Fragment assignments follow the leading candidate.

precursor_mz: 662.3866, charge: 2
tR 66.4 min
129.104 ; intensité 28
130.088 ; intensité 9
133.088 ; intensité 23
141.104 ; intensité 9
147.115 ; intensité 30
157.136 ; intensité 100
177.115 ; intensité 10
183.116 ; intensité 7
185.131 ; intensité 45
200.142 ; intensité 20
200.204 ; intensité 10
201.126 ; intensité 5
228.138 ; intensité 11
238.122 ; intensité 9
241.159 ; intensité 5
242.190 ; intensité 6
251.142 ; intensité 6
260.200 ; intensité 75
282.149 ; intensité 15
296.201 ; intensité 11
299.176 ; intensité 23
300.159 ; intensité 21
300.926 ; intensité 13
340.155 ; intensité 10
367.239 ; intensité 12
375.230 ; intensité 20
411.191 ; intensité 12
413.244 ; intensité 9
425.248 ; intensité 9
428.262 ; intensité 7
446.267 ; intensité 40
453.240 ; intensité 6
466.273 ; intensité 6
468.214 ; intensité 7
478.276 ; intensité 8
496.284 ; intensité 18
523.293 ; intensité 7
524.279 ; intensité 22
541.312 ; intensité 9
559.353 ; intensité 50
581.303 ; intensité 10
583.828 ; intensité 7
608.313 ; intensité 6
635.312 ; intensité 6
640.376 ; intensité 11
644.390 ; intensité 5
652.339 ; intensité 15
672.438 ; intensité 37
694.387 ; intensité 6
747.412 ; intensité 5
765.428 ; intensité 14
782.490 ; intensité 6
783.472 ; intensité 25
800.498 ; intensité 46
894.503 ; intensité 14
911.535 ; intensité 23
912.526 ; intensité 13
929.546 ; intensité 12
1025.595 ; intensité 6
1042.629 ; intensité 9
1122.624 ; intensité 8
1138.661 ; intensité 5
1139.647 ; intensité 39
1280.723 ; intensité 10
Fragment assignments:
m/z 147.115: y1 +K
m/z 260.200: y2 +L
m/z 375.230: y3 +D
m/z 446.267: y4 +A
m/z 559.353: y5 +I
m/z 672.438: y6 +I
m/z 800.498: y7 +Q
m/z 929.546: y8 +E
m/z 1042.629: y9 +I
m/z 1139.647: y10 +N(-17.03)
m/z 185.131: b2 +AL
m/z 282.149: b3 +N(-17.03)
m/z 524.279: b5 +IE
m/z 652.339: b6 +Q
m/z 765.428: b7 +I
m/z 129.104: y1-H2O
m/z 130.088: y1-NH3
m/z 242.190: y2-H2O
m/z 782.490: y7-H2O
m/z 783.472: y7-NH3
m/z 911.535: y8-H2O
m/z 1025.595: y9-NH3
m/z 1122.624: y10-NH3
m/z 635.312: b6-NH3
m/z 747.412: b7-H2O
m/z 157.136: a2
m/z 496.284: a5
m/z 300.159: int. IAD
m/z 340.155: int. N(-17.03)IE
m/z 413.244: int. IIAD
m/z 453.240: int. LN(-17.03)IE
m/z 468.214: int. N(-17.03)IEQ
Best candidate: ALN(-17.03)IEQIIADLK (prob. 60%)
Precursor neutral mass: 1322.759 Da

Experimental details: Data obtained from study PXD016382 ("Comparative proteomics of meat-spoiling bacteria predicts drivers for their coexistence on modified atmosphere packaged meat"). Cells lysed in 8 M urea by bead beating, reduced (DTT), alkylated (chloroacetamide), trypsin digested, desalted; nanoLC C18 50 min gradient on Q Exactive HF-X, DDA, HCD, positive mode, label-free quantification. Conditions of this sample: material: bacterial cells; medium: meat simulation medium; time: exponential growth phase. Enzyme: trypsin. Acquisition: HCD on Q Exactive HF-X.